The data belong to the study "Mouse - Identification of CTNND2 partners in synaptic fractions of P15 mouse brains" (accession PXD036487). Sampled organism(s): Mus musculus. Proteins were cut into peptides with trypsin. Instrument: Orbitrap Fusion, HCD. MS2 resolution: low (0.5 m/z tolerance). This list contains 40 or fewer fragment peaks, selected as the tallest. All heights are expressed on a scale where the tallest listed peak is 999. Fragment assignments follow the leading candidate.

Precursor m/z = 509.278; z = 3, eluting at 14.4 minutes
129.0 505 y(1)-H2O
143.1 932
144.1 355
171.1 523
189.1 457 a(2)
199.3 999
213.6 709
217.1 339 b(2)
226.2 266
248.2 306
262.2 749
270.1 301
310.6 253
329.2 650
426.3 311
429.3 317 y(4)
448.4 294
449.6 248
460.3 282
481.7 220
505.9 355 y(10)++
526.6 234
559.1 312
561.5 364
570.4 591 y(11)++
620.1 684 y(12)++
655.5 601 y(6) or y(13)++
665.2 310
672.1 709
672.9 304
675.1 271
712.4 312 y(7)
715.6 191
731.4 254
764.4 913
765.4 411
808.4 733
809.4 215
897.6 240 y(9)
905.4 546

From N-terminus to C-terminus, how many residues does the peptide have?
It contains 15 residues.

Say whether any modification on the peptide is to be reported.
The answer is no.

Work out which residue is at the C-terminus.
Lysine (K).

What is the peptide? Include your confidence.
  DTAVELGKGPEPKGK | firm